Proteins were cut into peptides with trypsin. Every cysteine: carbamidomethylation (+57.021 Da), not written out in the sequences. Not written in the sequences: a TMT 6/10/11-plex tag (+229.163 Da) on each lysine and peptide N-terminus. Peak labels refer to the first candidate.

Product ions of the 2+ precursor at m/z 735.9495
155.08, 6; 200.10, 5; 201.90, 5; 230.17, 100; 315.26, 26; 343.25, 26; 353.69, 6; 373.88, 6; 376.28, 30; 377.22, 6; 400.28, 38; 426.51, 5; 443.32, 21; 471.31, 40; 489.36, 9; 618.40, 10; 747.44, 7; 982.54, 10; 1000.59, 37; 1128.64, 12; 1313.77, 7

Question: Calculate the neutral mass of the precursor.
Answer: 1469.884 Da [(m/z − 1.00728) × 2].

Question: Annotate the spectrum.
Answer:
376.28 y1+ +K
489.36 y2+ +I
618.40 y3+ +E
1000.59 y7+
1128.64 y9+ +GA
343.25 b1+ +I
400.28 b2+ +G
471.31 b3+ +A
982.54 b8+
315.26 a1+
443.32 a3+
155.08 int(PG)
230.17 whole tag

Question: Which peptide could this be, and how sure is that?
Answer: IGAPGVEEIK
Estimated probability: 99%

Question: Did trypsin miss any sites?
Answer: No.

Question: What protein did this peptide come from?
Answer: Serine/threonine-protein kinase 38 (STK38, Q15208), residues 368 to 377.